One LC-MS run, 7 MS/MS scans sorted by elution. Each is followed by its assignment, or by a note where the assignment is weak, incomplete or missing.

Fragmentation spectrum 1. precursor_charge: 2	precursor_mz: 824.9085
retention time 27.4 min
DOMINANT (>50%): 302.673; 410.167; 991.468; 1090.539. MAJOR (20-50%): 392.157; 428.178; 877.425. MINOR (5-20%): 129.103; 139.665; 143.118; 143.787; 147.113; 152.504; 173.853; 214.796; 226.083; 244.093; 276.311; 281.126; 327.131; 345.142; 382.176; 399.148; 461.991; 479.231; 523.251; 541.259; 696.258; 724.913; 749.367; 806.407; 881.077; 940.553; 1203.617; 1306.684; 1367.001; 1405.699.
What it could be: {"ENTTIVNGAGSSED[Methyl]IK": "60%", "ENTTIVNGAGSSE[Methyl]DIK": "30%", "anything else": "10%"}
The site of the modification is ambiguous.
Observed mass: 1647.802 Da
Fragment ions, assuming the first:
129.10: y1-H2O+
147.11: y1+
226.08: b2-H2O+
244.09: b2+
327.13: b3-H2O+
345.14: b3+
428.18: b4-H2O+
541.26: b5-H2O+
749.37: y7+
877.43: y9+
991.47: y10+
1090.54: y11+
1203.62: y12+

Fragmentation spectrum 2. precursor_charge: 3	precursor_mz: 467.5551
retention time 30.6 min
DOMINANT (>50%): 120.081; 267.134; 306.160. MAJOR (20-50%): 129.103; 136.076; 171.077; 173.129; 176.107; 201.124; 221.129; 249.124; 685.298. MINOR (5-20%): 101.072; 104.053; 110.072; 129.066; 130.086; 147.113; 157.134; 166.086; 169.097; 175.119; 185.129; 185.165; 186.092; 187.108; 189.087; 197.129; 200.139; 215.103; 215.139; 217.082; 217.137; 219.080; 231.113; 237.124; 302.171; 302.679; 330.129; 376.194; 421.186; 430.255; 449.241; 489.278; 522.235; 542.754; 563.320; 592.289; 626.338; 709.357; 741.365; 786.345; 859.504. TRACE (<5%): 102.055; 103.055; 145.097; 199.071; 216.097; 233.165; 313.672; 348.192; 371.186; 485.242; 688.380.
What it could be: {"TDVDDIDHLSNR with an M+1 precursor": "90%"}
Calculated monoisotopic mass: 1398.6375 Da
Cleavages seen: 8 of 11
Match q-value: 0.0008
Observed mass: 1399.643 Da (M+1 peak)
Fragment ions:
110.07: imm. H
175.12: y1+
189.09: a2+
199.07: b2-H2O+
217.08: b2+
313.67: y5++
371.19: y6++
376.19: y3+
485.24: y8++
489.28: y4+
542.75: y9++
592.29: y10++
626.34: y5+
741.37: y6+

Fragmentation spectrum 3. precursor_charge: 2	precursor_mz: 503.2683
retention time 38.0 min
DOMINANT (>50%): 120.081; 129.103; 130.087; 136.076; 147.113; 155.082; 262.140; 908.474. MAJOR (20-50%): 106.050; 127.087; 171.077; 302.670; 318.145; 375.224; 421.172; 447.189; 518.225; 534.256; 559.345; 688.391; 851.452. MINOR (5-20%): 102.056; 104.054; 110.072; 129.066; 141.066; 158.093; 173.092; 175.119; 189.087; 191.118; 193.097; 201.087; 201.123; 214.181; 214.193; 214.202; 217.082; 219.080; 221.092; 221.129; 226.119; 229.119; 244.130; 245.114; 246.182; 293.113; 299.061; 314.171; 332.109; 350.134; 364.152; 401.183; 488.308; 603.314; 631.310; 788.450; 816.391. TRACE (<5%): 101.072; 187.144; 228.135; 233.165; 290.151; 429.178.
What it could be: {"TDLDGKIDK with an M+1 precursor": "35%", "TDDLLNSVK with an M+1 precursor": "25%", "EMKEIIDK": "10%", "anything else": "30%"}
More than one peptide fits the precursor and some of the fragments.
Observed mass: 1004.522 Da (M+1 peak)
Fragment ions, assuming the first:
129.10: y1-H2O+
130.09: y1-NH3+
147.11: y1+
189.09: a2+
217.08: b2+
244.13: y2-H2O+
245.11: y2-NH3+
262.14: y2+
375.22: y3+
788.45: y7+

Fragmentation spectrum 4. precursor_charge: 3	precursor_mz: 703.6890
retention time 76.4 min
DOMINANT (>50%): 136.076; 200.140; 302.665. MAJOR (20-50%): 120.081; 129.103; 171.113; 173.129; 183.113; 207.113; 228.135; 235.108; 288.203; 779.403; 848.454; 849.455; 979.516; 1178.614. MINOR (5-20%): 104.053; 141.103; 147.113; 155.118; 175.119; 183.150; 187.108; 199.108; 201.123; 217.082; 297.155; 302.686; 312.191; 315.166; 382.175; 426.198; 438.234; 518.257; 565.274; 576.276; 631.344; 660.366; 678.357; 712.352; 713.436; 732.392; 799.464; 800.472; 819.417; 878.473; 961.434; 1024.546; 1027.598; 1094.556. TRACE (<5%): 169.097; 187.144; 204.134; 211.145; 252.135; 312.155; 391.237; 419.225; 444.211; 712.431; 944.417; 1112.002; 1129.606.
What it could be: {"IGSYNPNTNPATVTLNFER with an M+1 precursor": "90%"}
Calculated monoisotopic mass: 2107.0334 Da
Cleavages seen: 8 of 18
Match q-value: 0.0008
Observed mass: 2108.045 Da (M+1 peak)
Fragment ions:
120.08: imm. F
136.08: imm. Y
171.11: b2+
175.12: y1+
565.27: y4+
678.36: y5+
779.40: y6+
878.47: y7+
944.42: b9-NH3+
961.43: b9+
979.52: y8+
1129.61: y10-H2O+

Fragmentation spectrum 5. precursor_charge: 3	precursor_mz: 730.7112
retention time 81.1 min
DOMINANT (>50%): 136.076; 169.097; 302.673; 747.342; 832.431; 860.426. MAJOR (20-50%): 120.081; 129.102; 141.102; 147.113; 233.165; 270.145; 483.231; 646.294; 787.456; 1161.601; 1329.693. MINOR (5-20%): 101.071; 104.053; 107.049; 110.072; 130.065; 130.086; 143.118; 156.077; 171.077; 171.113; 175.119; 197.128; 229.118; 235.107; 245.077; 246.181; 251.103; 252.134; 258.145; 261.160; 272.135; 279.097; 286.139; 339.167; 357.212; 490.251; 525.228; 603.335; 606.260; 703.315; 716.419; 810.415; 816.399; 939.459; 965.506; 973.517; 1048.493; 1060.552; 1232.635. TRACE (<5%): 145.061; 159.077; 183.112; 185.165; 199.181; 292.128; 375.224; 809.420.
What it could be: {"RDPNYTIPATSGEALLDEVK with an M+1 precursor": "99%"}
Calculated monoisotopic mass: 2188.1012 Da
Cleavages seen: 16 of 19
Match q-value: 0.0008
Observed mass: 2189.112 Da (M+1 peak)
Fragment ions:
129.10: y1-H2O+
130.09: y1-NH3+
136.08: imm. Y
141.10: int PA-CO
145.06: int SG
147.11: y1+
169.10: int PA
229.12: int LD
245.08: int DE
246.18: y2+
252.13: int PAT-H2O
270.15: int PAT
272.14: b2+
357.21: y3-H2O+
375.22: y3+
483.23: b4+
490.25: y4+
603.34: y5+
646.29: b5+
716.42: y6+
747.34: b6+
787.46: y7+
832.43: a7+
860.43: b7+
973.52: y9+
1060.55: y10+
1161.60: y11+
1232.64: y12+
1329.69: y13+

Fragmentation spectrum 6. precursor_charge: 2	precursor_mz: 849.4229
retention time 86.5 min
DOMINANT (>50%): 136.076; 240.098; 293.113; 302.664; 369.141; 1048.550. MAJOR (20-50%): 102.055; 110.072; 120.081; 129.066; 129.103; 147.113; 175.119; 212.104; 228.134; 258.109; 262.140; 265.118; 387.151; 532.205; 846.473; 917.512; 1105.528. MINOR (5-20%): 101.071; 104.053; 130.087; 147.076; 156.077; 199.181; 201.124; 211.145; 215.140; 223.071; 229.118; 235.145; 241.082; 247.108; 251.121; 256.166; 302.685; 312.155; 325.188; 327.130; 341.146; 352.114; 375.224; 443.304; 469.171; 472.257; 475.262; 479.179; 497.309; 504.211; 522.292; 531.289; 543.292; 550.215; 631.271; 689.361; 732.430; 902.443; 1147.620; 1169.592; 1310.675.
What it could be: {"EQEYVMAGGPLFIDK with an M+1 precursor": "99%"}
Calculated monoisotopic mass: 1695.8178 Da
Cleavages seen: 11 of 14
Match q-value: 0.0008
Observed mass: 1696.831 Da (M+1 peak)
Fragment ions:
101.07: imm. Q
102.06: a1+
104.05: imm. M
120.08: imm. F
129.07: int AG
129.10: y1-H2O+
130.09: y1-NH3+
136.08: imm. Y
147.11: y1+
201.12: int ID-CO
211.15: int PL
212.10: int GGP
229.12: int ID
240.10: b2-H2O+
241.08: b2-NH3+
258.11: b2+
262.14: y2+
265.12: int EY-CO
293.11: int EY
325.19: int GGPL
369.14: b3-H2O+
375.22: y3+
387.15: b3+
522.29: y4+
532.21: b4-H2O+
550.22: b4+
631.27: b5-H2O+
732.43: y6+
846.47: y8+
917.51: y9+
1048.55: y10+
1147.62: y11+
1310.68: y12+

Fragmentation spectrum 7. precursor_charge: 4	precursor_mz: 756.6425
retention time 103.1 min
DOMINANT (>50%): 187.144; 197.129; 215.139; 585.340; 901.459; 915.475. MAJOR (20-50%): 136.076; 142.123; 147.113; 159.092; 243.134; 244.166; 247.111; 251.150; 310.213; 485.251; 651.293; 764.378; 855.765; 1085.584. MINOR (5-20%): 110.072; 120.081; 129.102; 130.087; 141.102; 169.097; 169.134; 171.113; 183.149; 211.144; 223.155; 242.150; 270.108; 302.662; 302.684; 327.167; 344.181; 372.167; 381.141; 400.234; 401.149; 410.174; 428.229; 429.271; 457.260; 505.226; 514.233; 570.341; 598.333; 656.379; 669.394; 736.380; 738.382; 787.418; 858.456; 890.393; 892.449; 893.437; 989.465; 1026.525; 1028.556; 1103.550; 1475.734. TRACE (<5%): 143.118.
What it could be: {"ITLEPGDMIHIPAGTPLYIVNRDENDK with an M+2 precursor": "90%"}
Calculated monoisotopic mass: 3020.5277 Da
Cleavages seen: 9 of 26
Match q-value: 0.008
Observed mass: 3022.541 Da (M+2 peak)
Fragment ions:
110.07: imm. H
129.10: y1-H2O+
130.09: y1-NH3+
136.08: imm. Y
147.11: y1+
187.14: a2+
197.13: b2-H2O+
215.14: b2+
270.11: int PGD
310.21: b3-H2O+
327.17: int PAGT
344.18: int TLE
401.15: int PGDM
505.23: y4+
514.23: int PGDMI
651.29: int PGDMIH
738.38: y12++
855.77: y23+++
890.39: y7+
892.45: y16-H2O++
901.46: y16++
989.47: y8+
1026.53: y18++

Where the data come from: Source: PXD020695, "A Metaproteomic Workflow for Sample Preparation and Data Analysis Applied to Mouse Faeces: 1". Enzymatic digestion was performed using trypsin. Note that the data were acquired on Q Exactive HF with HCD fragmentation.